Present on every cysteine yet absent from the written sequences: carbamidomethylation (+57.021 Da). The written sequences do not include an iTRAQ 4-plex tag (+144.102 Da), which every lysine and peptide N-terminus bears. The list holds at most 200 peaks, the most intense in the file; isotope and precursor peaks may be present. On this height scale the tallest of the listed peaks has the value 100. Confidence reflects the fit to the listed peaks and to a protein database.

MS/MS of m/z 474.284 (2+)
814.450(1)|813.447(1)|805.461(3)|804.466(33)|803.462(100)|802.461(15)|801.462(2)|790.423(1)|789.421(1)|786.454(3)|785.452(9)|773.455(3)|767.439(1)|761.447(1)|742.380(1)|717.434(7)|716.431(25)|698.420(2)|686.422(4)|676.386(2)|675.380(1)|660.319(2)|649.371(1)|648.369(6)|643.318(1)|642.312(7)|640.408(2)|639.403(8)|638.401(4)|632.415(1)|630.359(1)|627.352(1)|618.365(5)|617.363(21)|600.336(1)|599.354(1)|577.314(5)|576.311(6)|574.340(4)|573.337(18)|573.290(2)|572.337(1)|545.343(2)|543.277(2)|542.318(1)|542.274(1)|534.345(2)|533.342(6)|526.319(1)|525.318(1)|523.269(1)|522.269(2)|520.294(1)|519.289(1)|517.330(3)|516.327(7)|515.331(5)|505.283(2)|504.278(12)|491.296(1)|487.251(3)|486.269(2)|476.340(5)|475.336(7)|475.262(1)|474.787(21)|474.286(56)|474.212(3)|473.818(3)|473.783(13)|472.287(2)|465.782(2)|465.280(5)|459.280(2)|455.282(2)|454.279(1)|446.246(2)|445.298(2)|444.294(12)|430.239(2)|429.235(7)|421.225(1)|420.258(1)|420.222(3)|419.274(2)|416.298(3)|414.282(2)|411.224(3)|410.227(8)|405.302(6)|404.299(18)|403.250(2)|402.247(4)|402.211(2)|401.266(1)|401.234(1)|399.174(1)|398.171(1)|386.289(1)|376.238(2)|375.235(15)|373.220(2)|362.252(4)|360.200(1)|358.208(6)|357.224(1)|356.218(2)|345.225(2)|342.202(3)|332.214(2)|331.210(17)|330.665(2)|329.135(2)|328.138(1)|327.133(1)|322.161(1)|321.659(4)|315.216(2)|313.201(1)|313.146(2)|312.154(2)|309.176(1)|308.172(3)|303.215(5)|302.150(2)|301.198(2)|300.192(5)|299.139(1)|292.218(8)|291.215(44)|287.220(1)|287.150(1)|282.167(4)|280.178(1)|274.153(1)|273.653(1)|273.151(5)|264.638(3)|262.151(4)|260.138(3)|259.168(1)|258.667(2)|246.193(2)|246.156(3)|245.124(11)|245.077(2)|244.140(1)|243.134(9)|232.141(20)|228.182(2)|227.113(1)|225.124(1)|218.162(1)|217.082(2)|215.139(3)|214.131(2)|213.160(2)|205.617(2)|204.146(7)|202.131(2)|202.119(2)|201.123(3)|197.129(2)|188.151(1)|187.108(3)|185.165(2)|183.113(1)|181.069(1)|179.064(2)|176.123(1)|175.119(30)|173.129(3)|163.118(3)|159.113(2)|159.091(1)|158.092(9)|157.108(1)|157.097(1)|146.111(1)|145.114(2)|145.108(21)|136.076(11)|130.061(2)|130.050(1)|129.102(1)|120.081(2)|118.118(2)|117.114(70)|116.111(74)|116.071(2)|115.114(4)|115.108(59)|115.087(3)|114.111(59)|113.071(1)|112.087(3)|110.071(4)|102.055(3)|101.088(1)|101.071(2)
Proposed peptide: SVIELSR
Certainty: highly likely
Not ruled out: SVIEISR, less likely
I/L variants: identical fragment masses.
Modifications: only the fixed ones
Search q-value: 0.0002
Observed mass: 946.553 Da
Order taken from the database: none
Identified fragments (best match): 102.055 is E immonium; 112.087 is R-NH3 immonium; 114.111 is reporter; 115.108 is reporter; 115.114 is reporter; 116.111 is reporter; 117.114 is reporter; 118.118 is reporter+i; 145.108 is cleaved tag; 146.111 is cleaved tag+i; 157.108 is y1-H2O; 158.092 is y1-NH3; 175.119 is y1; 176.123 is y1+i; 204.146 is a1; 232.141 is b1; 244.140 is y2-H2O; 245.124 is y2-NH3; 262.151 is y2; 303.215 is a2; 313.201 is b2-H2O; 331.210 is b2; 332.214 is b2+i; 342.202 is internal VIE; 356.218 is internal IEL; 357.224 is y3-H2O; 358.208 is y3-NH3; 375.235 is y3; 376.238 is y3+i; 416.298 is a3; 444.294 is b3; 445.298 is b3+i; 465.280 is precursor-H2O²⁺; 465.782 is precursor-H2O²⁺+i; 474.286 is precursor²⁺; 474.787 is precursor²⁺+i; 486.269 is y4-H2O; 487.251 is y4-NH3; 504.278 is y4; 505.283 is y4+i; 545.343 is a4; 573.337 is b4; 574.340 is b4+i; 599.354 is y5-H2O; 600.336 is y5-NH3; 617.363 is y5; 618.365 is y5+i; 686.422 is b5; 698.420 is y6-H2O; 716.431 is y6; 717.434 is y6+i; 773.455 is b6

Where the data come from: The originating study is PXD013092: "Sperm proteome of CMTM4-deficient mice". Sample organism: Mus musculus. Recorded for this sample: material: sperm; itraq mix: Cmtm4 knockout and wild type. Cleavage enzyme: trypsin. Measured on Q Exactive.